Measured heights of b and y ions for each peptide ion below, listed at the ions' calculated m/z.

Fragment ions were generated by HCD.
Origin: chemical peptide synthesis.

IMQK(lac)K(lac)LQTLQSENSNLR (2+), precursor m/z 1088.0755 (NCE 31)
175.12	100	y1
245.13	8	b2
288.20	20	y2
373.19	35	b3
402.25	12	y3
489.28	11	y4
573.31	18	b4
603.32	32	y5
645.33	9	y11^2
732.36	15	y6
773.42	38	b5
819.40	40	y7
886.51	30	b6
887.46	6	b14^2
947.45	34	y8
1014.57	7	b7
1060.54	68	y9
1115.61	1	b8
1161.59	67	y10
1228.70	4	b9
1289.64	66	y11
1402.73	47	y12
1443.79	2	b11
1602.84	14	y13

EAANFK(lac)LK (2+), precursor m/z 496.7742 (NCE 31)
147.11	89	y1
201.09	47	b2
260.20	85	y2
272.12	7	b3
361.22	3	y5^2
386.17	2	b4
396.73	4	y6^2
432.25	2	y7^2
460.31	80	y3
607.38	100	y4
721.42	61	y5
792.46	82	y6
863.50	9	y7

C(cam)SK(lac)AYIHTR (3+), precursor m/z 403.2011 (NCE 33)
175.12	37	y1
207.12	35	y3^2
263.66	10	y4^2
276.17	43	y2
345.19	10	y5^2
380.71	17	y6^2
413.23	100	y3
480.77	6	y7^2
524.28	1	y8^2
526.31	61	y4
689.37	50	y5
760.41	64	y6
960.53	1	y7

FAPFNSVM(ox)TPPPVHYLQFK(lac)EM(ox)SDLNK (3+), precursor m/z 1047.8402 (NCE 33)
147.11	34	y1
219.11	18	b2
261.16	36	y2
316.17	17	b3
374.24	38	y3
463.23	16	b4
489.27	18	y4
576.30	21	y5
852.38	26	y7
870.92	16	y13^2
1017.50	33	y16^2
1052.49	16	y8
1066.03	100	y17^2
1116.55	28	y18^2
1199.56	27	y9
1327.62	30	y10
1440.70	22	y11

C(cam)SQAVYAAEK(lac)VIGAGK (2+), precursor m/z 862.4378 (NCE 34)
147.11	20	y1
204.13	23	y2
275.17	16	y3
332.19	70	y4
445.28	67	y5
544.35	33	y6
709.30	3	b6
744.46	22	y7
873.50	17	y8
944.54	44	y9
1015.58	61	y10
1178.64	100	y11
1277.71	28	y12
1348.75	21	y13
1476.81	3	y14

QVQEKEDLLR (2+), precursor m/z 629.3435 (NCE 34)
175.12	56	y1
228.13	67	b2
288.20	4	y2
356.19	13	b3
485.24	30	b4
773.45	88	y6
902.49	100	y7
1030.55	41	y8

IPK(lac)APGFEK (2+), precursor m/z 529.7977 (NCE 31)
147.11	17	y1
211.14	4	b2
276.16	6	y2
392.22	1	b7^2
411.26	4	b3
424.73	2	y7^2
473.26	100	y8^2
480.25	2	y4
482.30	6	b4
577.30	18	y5
636.37	1	b6
648.34	17	y6
783.44	2	b7
848.45	12	y7
912.48	1	b8
945.50	11	y8

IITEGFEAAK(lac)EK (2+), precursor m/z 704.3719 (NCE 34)
147.11	14	y1
227.18	42	b2
276.16	6	y2
328.22	9	b3
457.27	1	b4
476.27	36	y3
547.31	27	y4
618.35	38	y5
747.39	30	y6
894.46	21	y7
932.47	1	b9
951.48	78	y8
1080.52	30	y9
1181.57	100	y10
1294.65	7	y11

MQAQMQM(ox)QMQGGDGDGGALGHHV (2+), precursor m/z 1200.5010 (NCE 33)
255.15	63	y2
260.11	100	b2
331.14	47	b3
392.20	23	y3
449.23	47	y4
459.20	28	b4
562.31	19	y5
590.24	37	b5
747.39	93	y8
919.44	41	y10
1091.49	25	y12
1148.51	71	y13
1535.67	20	y16

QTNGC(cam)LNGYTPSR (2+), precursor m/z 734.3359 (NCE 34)
175.12	24	y1
230.11	18	b2
262.15	6	y2
344.16	2	b3
359.20	82	y3
401.18	33	b4
460.25	50	y4
561.21	2	b5
623.31	16	y5
680.34	72	y6
794.38	100	y7
907.46	64	y8
1067.49	26	y9
1124.52	50	y10
1238.56	75	y11
1339.61	12	y12

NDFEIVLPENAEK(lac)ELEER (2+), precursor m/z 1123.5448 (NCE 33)
175.12	7	y1
230.08	14	b2
304.16	7	y2
377.15	25	b3
433.20	3	y3
506.19	40	b4
546.29	6	y4
619.27	17	b5
708.34	2	y11^2
718.34	8	b6
875.45	6	y6
1004.49	3	y7
1075.53	3	y8
1189.57	7	y9
1318.61	3	y10
1415.66	100	y11
1528.75	29	y12
1627.82	18	y13
1740.90	4	y14